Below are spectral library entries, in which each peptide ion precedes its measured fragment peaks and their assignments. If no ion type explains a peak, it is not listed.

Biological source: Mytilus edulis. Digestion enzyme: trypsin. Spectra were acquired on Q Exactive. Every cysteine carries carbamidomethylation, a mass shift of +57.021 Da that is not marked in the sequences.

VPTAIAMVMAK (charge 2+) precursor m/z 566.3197
84.081,39 imm(K-NH3);
86.096,100 imm(L/I);
129.102,51 y(1)-H2O;
130.086,24 y(1)-NH3;
147.112,30 y(1);
169.133,6 a(2);
197.128,8 b(2);
200.139,14 y(2)-H2O;
201.123,6 y(2)-NH3;
270.144,5 PTA internal;
650.333,5 y(6);
763.414,5 y(7);
834.453,7 y(8);
935.500,10 y(9)
Certainty: secure

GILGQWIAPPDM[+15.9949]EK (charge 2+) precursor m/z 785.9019
129.102,6 y(1)-H2O;
143.118,13 a(2);
159.091,7 imm(W);
171.113,13 b(2);
282.181,46 IAP internal;
284.196,6 b(3);
299.171,11 LGQ internal;
341.219,5 b(4);
372.166,6 GQW internal;
423.191,6 y(3);
485.250,6 LGQW internal;
571.269,11 y(5)-CH4SO;
635.266,12 y(5);
668.324,58 y(6)-CH4SO;
714.311,8 y(6)-H2O;
732.321,100 y(6);
739.360,19 y(7)-CH4SO;
803.359,36 y(7);
852.441,5 y(8)-CH4SO;
916.441,10 y(8);
1038.529,8 y(9)-CH4SO;
1102.529,7 y(9)
Certainty: secure